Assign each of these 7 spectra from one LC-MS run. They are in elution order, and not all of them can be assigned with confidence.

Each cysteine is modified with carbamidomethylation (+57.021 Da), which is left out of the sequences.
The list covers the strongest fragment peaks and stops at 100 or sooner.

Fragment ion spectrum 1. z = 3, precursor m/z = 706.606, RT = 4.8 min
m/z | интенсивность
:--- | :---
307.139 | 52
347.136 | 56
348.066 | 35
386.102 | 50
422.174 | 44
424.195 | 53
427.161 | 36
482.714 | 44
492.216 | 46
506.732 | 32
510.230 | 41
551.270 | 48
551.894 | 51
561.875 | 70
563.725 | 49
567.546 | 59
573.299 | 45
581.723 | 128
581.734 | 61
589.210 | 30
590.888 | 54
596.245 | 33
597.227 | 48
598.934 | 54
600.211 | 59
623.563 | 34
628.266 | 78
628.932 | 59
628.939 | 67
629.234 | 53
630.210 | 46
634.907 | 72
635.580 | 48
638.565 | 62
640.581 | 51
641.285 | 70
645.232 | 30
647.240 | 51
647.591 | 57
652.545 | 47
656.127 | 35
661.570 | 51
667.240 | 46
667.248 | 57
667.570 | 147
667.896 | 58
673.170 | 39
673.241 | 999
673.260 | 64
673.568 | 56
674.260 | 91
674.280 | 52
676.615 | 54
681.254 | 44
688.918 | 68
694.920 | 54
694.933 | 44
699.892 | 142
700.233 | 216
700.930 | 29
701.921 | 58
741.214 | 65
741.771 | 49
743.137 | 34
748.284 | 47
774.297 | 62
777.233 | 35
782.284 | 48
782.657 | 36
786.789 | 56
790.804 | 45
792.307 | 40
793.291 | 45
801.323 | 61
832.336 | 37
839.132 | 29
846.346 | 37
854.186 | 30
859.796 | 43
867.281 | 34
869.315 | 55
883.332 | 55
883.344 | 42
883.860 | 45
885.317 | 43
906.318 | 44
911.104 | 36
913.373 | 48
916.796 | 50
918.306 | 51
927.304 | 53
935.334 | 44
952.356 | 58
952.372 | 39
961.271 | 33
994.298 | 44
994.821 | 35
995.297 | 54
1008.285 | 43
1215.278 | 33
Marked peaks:
307.139  y2
422.174  y3
883.332  y14^2
634.907  y15^3
424.195  b4
906.318  b15^2
918.306  y6-18
774.297  y12-18^2
700.930  prec-17^3
Shortlist:
1) SQHAEEQSNNGRY[Phospho]DDCK (0.50)
2) SQHAEEQS[Phospho]NNGRYDDCK (0.40)
These differ only in where the modification sits.

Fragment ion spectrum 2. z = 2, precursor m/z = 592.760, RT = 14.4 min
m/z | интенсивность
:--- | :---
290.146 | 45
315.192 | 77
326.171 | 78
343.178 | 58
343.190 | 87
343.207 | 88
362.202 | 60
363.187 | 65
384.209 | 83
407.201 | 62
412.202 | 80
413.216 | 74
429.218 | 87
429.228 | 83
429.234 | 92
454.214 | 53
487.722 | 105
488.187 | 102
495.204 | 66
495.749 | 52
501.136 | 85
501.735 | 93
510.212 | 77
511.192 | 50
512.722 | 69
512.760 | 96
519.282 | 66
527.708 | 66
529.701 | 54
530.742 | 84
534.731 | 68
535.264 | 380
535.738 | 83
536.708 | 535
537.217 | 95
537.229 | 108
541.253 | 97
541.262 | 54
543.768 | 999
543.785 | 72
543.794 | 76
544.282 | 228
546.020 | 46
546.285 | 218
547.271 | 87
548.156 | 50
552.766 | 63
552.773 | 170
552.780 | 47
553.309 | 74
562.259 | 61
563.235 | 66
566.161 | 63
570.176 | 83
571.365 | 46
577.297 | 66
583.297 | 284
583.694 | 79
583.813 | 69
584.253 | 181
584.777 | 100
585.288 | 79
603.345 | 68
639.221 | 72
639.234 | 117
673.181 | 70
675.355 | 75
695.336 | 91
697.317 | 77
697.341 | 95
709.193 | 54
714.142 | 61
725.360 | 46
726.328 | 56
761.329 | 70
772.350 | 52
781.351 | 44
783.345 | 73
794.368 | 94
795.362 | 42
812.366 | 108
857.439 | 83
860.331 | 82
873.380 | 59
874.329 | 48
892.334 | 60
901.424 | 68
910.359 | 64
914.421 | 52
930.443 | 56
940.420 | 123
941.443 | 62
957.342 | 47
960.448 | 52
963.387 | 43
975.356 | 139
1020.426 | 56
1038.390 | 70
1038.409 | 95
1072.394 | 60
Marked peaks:
362.202  y3
546.285  y5
343.190  b2
639.234  b4
910.359  b7
1038.409  b8
930.443  y8-98
412.202  b3-98
541.253  b4-98
812.366  b7-98
892.334  b7-18
940.420  b8-98
511.192  b8-17^2
315.192  a2
543.768  prec-98^2
584.253  prec-17^2
Shortlist:
1) RWS[Phospho]EPSSQK (0.90)
Order not shown by the fragments: R1-W2, S3-E4, P5-S6

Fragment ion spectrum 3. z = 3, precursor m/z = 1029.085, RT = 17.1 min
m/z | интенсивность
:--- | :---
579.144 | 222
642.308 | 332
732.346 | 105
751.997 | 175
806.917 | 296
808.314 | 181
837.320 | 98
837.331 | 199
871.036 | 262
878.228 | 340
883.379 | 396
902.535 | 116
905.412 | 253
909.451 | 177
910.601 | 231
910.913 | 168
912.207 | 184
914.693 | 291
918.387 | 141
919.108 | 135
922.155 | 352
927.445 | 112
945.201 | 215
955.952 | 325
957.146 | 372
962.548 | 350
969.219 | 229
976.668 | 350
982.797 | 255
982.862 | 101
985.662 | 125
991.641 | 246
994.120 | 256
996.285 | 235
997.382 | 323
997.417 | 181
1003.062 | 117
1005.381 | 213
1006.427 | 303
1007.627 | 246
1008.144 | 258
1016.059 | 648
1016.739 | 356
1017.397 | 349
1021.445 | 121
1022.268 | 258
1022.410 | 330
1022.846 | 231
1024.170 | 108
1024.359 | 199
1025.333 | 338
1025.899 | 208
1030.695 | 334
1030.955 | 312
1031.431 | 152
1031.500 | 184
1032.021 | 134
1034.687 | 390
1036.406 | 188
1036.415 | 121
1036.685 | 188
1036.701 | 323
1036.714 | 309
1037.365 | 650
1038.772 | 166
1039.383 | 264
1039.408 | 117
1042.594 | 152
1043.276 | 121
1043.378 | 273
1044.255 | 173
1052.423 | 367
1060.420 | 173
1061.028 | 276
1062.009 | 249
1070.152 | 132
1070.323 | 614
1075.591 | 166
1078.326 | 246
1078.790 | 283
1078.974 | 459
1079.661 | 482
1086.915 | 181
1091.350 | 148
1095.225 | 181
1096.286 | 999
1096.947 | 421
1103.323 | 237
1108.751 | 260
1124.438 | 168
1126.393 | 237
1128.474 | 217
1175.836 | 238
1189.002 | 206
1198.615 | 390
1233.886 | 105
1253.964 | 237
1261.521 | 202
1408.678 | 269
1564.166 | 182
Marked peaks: none
Shortlist: no peptide assigned

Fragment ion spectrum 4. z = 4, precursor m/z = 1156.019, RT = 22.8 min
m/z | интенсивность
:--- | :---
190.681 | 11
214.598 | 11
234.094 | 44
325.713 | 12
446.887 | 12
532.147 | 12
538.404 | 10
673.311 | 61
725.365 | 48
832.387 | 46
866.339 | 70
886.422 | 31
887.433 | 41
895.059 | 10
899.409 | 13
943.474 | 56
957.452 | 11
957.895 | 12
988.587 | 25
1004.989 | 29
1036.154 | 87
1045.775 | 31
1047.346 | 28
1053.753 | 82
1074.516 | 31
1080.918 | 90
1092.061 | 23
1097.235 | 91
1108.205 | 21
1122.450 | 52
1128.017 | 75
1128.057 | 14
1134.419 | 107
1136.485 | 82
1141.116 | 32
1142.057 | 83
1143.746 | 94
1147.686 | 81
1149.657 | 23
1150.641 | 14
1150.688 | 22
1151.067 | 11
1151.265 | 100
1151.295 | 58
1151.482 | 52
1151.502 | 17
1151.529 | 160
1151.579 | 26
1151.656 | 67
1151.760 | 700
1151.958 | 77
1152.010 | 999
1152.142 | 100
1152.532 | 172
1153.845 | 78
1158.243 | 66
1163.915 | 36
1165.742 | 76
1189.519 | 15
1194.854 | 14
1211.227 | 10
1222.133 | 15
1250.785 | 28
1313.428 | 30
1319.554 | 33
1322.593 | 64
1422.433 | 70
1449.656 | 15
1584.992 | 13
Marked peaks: none
Shortlist: none found

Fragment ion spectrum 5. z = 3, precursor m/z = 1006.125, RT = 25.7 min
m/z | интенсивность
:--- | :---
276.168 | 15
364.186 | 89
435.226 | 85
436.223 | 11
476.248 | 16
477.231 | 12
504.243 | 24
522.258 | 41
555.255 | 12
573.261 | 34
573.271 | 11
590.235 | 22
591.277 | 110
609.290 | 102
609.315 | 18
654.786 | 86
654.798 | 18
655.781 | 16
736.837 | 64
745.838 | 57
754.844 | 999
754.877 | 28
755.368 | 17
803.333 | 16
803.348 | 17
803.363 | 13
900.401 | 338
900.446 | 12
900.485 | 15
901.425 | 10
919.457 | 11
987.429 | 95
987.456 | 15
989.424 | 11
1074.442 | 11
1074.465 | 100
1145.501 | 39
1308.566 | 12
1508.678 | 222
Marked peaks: none
Shortlist: unknown

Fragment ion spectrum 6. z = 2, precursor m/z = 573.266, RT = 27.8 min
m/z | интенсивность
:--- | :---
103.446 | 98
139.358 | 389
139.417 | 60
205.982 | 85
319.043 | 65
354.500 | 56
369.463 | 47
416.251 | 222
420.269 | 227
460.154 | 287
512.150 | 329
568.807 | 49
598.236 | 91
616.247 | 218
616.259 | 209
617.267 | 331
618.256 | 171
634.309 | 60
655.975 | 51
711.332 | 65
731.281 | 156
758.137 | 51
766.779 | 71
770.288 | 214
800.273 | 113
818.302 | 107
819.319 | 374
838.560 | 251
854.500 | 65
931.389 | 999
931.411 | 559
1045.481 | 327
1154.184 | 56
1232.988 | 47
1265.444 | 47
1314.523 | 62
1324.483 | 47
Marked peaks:
616.247  y4
731.281  y5
818.302  y6
931.389  y7
598.236  y4-18
Shortlist:
1) TLLSDPTY[Phospho]R (0.99)
Order not shown by the fragments: T1-L2, P6-R9

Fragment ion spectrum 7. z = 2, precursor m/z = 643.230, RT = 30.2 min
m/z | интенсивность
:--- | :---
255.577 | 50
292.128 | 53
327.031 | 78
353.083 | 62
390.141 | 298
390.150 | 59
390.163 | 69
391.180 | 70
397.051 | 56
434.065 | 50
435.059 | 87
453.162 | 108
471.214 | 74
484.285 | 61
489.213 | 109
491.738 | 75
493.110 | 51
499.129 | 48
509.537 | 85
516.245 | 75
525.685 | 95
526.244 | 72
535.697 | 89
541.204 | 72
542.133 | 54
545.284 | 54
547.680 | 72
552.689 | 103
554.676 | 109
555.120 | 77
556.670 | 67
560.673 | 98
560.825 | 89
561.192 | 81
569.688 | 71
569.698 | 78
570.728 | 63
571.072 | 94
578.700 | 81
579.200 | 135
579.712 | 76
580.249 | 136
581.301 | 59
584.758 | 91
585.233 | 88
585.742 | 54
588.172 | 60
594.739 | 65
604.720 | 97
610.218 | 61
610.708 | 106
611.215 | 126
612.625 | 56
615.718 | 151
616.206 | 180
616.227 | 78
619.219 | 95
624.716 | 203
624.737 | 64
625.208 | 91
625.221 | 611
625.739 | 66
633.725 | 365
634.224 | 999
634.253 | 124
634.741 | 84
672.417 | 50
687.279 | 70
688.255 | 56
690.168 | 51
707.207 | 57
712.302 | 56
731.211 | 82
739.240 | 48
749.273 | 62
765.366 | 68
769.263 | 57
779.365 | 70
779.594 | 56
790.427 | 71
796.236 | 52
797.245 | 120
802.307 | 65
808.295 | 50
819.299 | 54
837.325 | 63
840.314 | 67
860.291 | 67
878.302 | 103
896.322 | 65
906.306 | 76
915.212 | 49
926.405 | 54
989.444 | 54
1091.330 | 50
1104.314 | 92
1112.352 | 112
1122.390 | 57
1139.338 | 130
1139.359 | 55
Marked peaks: none
Shortlist: unknown

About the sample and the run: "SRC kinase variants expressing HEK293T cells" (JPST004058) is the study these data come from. The sample comes from Homo sapiens. Recorded for this sample: strain: HEK293T; material: cell lysate; extract: TiO2 phosphopeptide enrichment. Proteolysis: trypsin.